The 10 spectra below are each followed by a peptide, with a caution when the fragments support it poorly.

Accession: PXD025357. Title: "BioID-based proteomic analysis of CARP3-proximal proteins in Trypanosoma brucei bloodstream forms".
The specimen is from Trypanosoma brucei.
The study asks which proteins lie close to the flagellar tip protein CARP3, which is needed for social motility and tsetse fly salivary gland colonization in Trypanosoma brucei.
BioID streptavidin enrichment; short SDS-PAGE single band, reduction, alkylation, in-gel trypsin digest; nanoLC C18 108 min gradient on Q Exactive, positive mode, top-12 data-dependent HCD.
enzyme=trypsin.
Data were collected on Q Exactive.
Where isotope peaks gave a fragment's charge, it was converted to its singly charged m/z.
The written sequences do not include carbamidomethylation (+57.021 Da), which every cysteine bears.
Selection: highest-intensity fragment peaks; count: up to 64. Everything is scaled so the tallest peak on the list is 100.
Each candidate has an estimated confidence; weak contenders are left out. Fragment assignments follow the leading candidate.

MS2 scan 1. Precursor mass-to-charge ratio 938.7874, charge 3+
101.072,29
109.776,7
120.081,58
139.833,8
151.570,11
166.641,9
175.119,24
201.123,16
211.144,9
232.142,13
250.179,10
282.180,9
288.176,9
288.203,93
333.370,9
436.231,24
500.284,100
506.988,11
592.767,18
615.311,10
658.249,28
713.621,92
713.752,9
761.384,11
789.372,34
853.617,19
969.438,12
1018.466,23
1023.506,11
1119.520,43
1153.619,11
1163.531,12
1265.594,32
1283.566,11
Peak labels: y4 at 500.284, y2 at 288.203, y10 at 1119.520, y7 at 789.372, b12-H2O at 1265.594, Q immonium at 101.072, b6 at 658.249, y1 at 175.119, y9 at 1018.466, internal TV at 201.123, b9 at 969.438, y5 at 615.311
Candidates, best first: {"DPQGMEPTLNTVLDALTTQSSDPDIR": "good"}
Chemical formula: C117H192N32O46S; Bond coverage: 9 of 25

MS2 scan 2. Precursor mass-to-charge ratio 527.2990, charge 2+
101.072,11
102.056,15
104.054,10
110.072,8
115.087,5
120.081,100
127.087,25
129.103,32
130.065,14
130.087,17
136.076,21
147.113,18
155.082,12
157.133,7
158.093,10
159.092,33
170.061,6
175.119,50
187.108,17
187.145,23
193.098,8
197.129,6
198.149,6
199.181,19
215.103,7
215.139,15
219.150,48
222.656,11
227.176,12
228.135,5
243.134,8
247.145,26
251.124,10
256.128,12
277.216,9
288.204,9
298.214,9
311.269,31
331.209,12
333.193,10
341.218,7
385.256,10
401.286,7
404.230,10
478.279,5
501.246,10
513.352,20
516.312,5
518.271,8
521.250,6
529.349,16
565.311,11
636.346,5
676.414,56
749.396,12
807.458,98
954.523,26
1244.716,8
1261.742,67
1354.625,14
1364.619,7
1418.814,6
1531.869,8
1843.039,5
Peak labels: F immonium at 120.081, y6 at 807.458, y5 at 676.414, y1 at 175.119, a2 at 219.150, b2 at 247.145, y7 at 954.523, internal LL-CO at 199.181, y4 at 529.349, internal LL at 227.176, Q immonium at 101.072, M immonium at 104.054, y1-NH3 at 158.093, y6++ at 404.230, y2 at 288.204, y3 at 401.286
Candidates, best first: {"VFMFQLLR": "firm"}
Chemical formula: C51H80N12O10S; Bond coverage: 7 of 7

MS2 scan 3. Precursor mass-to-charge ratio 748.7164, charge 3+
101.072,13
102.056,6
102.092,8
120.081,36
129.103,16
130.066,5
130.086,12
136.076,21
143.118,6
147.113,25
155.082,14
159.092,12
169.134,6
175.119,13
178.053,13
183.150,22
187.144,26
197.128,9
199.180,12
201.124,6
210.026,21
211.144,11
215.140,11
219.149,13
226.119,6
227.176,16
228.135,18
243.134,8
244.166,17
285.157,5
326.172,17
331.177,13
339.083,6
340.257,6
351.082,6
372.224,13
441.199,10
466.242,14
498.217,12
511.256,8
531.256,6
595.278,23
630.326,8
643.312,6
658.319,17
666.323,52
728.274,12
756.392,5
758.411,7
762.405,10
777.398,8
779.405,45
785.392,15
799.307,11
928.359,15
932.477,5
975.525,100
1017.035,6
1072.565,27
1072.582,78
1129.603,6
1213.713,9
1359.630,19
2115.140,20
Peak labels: y8 at 975.525, y9 at 1072.582, y5 at 666.323, y6 at 779.405, F immonium at 120.081, y4 at 595.278, internal IP-CO at 183.150, Y immonium at 136.076, internal PID at 326.172, b7-NH3 at 658.319, y14++ at 785.392, internal GP at 155.082, y3 at 466.242, y1 at 175.119, a2 at 219.149, Q immonium at 101.072, internal PIDDG at 498.217, internal IP at 211.144, internal PIDD at 441.199, internal PV at 197.128, E immonium at 102.056, internal PV-CO at 169.134, y10 at 1129.603
Candidates, best first: {"VFNGSGIPIDDGPPVLAEQYR": "firm"}
Chemical formula: C101H154N26O32; Bond coverage: 9 of 20

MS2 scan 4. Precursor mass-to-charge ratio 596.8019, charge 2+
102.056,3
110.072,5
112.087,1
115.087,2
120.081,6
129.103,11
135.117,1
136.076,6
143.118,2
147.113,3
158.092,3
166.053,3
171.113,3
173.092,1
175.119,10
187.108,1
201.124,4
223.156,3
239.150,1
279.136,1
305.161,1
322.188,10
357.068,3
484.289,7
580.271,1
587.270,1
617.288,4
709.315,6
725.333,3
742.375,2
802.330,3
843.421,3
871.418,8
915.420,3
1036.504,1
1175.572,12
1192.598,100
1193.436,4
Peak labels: precursor at 1192.598, y2 at 322.188, y1 at 175.119, b7 at 871.418, b4 at 484.289, F immonium at 120.081, y5 at 709.315, E immonium at 102.056, a7 at 843.421, y1-NH3 at 158.092, b6 at 742.375, y8 at 1036.504, b2-NH3 at 239.150, y4 at 580.271, y2-NH3 at 305.161, R-NH3 immonium at 112.087
Candidates, best first: {"RVLDEEEFR": "firm"}
Chemical formula: C51H81N15O18; Bond coverage: 6 of 8

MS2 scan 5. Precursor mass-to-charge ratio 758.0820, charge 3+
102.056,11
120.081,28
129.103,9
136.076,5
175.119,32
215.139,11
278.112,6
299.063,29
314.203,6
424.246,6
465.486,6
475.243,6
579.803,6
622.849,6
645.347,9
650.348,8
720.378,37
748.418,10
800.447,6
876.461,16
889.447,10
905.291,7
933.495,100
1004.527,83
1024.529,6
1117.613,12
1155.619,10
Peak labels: y9 at 933.495, y10 at 1004.527, y6 at 720.378, y1 at 175.119, F immonium at 120.081, y8 at 876.461, y11 at 1117.613, b2 at 215.139, E immonium at 102.056, b11 at 1155.619, b3 at 314.203, b10-H2O at 1024.529
Candidates, best first: {"ITVLGDTVENIIAGGVANFVNR": "good"}
Chemical formula: C100H166N28O32; Bond coverage: 8 of 21

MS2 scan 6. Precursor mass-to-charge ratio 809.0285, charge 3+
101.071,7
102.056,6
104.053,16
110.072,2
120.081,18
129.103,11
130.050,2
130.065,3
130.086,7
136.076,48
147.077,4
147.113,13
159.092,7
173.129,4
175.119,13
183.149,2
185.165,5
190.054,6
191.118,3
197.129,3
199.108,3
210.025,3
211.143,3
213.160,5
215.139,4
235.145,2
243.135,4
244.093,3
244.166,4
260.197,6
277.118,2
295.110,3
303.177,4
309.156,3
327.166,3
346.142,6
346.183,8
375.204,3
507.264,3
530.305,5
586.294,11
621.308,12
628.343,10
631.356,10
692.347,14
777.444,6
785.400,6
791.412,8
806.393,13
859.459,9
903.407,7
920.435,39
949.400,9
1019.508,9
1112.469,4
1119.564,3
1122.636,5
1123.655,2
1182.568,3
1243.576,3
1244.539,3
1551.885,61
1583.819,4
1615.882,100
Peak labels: Y immonium at 136.076, y8 at 920.435, F immonium at 120.081, M immonium at 104.053, y6 at 692.347, y7 at 806.393, y1 at 175.119, y5 at 621.308, b8 at 949.400, y9 at 1019.508, y8-NH3 at 903.407, Q immonium at 101.071, E immonium at 102.056, b3 at 346.142, b9 at 1112.469, y4 at 507.264, y10 at 1182.568
Candidates, best first: {"VDMFEQQAYMYVNNANANFR": "firm"}
Chemical formula: C106H153N29O33S2; Bond coverage: 11 of 19

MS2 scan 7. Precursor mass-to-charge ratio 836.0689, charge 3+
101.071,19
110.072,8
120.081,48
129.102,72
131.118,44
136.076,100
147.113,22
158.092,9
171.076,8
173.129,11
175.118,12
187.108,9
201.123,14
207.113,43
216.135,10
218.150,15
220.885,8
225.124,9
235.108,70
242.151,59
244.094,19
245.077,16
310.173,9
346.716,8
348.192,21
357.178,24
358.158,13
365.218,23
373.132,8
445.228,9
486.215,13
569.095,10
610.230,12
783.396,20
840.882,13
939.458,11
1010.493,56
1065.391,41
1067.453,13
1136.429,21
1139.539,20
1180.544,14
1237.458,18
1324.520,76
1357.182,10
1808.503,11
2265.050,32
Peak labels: Y immonium at 136.076, y1-H2O at 129.102, b2 at 242.151, y19 at 2265.050, b3 at 357.178, y1 at 147.113, Q immonium at 101.071, y2 at 218.150, y10 at 1180.544, y2-NH3 at 201.123, y9 at 1067.453, internal DEL at 358.158, y14++ at 840.882, b4 at 486.215, b2-NH3 at 225.124, internal QDE at 373.132
Candidates, best first: {"LQDELVQKDEQLDQYEQDAAK": "good"}
Chemical formula: C106H168N28O42; Bond coverage: 8 of 20

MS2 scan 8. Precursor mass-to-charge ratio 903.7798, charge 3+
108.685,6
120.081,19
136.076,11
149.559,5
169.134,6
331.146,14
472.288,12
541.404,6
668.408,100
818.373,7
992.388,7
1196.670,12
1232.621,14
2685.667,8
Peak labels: y6 at 668.408, F immonium at 120.081, internal QAM at 331.146, y4 at 472.288, y12 at 1196.670, Y immonium at 136.076
Candidates, best first: {"TAADNVVSYQAMDFPSSGSIPVPSLR": "tentative"}

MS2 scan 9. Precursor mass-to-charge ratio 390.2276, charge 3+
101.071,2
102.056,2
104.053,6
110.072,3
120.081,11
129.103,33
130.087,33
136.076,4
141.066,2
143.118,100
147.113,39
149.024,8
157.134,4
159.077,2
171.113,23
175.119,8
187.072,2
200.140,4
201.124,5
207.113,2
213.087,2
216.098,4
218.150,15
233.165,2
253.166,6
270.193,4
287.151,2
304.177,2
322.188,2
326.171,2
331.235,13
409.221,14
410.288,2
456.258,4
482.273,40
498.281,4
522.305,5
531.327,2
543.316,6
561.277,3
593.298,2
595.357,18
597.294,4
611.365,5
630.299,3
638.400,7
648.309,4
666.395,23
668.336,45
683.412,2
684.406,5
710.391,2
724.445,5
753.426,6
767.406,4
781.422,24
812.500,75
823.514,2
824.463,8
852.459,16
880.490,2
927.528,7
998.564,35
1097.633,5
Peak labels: a2 at 143.118, y7 at 812.500, internal DIRP at 482.273, y1 at 147.113, y9 at 998.564, y1-H2O at 129.103, y1-NH3 at 130.087, b2 at 171.113, y2 at 218.150, y3 at 331.235, y8 at 927.528, y5 at 543.316, y10 at 1097.633, y2-NH3 at 201.124, y2-H2O at 200.140, internal ADIR at 456.258, internal IR at 270.193, internal AD-CO at 159.077, internal AD at 187.072, internal PDL at 326.171, internal PD at 213.087
Candidates, best first: {"AVADIRPDLAK": "firm"}
Chemical formula: C51H89N15O16; Bond coverage: 8 of 10

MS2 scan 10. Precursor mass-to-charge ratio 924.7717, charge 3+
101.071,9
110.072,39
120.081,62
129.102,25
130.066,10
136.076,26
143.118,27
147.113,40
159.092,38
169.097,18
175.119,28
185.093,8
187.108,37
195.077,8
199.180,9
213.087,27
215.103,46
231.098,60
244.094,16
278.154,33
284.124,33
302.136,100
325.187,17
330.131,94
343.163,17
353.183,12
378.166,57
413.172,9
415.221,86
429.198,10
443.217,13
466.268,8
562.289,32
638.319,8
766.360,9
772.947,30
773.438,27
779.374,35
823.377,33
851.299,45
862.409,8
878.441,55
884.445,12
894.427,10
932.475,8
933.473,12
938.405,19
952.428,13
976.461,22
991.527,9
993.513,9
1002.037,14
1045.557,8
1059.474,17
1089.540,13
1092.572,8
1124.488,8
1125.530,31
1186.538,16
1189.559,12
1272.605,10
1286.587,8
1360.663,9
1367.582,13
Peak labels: a3 at 302.136, b3 at 330.131, b2 at 215.103, y1 at 147.113, H immonium at 110.072, W immonium at 159.092, a2 at 187.108, y6 at 823.377, y2 at 278.154, y1-H2O at 129.102, y7 at 938.405, internal LDN at 343.163, internal DDVL at 443.217, y10 at 1367.582, b20-H2O++ at 1189.559, b8 at 884.445, b4 at 429.198, Q immonium at 101.071, y8 at 1124.488
Candidates, best first: {"VDDVLDNIHSVVVDQWDWEMVMK": "good"}
Chemical formula: C123H186N30O39S2; Bond coverage: 10 of 22